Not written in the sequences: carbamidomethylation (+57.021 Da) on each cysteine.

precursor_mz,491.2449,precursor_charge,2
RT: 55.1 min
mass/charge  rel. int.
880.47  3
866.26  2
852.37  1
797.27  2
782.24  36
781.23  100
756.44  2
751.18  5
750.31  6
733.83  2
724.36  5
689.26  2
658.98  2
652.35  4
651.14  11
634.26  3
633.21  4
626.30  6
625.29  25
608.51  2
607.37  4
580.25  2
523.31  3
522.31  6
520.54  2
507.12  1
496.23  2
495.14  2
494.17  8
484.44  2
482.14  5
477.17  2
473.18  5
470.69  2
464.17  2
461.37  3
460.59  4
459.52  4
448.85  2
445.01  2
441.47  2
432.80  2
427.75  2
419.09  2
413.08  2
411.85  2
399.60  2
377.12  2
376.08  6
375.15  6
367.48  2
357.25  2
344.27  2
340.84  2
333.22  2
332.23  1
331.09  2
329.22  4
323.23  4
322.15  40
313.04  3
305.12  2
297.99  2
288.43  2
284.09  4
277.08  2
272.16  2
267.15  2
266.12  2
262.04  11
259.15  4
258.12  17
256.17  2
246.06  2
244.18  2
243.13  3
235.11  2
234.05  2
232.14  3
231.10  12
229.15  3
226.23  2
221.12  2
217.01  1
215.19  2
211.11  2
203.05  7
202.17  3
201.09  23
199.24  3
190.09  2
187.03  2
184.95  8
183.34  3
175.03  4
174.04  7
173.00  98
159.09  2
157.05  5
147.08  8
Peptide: TVGVMGDFR
Posterior probability: 99%
Runners-up: -
Modifications: none; Monoisotopic mass: 980.4750 Da; Precursor error: +0.3 ppm; Intensity explained: 59%; Bond coverage: 6 of 8; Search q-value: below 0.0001; From protein: GMP synthase [glutamine-hydrolyzing] (guaA, D6GQT5)
Annotation: y1-H2O+ (157.05), a2+ (173.00), b2+ (201.09), b3+ (258.12), y2-NH3+ (305.12), y2+ (322.15), a4+ (329.22), b4+ (357.25), y4-NH3+ (477.17), y4+ (494.17), y4+ 13C (495.14), y5+ (625.29), y5+ 13C (626.30), y6+ (724.36), y7+ (781.23), y7+ 13C (782.24), y8+ (880.47)

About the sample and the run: The sample derives from Filifactor alocis. The sample: material: cells; medium: fastidious anaerobe agar; time: 3 days; extract: tryptic digest (PreOmics iST). Proteolysis: trypsin. The peptide ions were fragmented by HCD; the mass spectrometer was Orbitrap Fusion. Fragment m/z values are accurate only to about 0.5.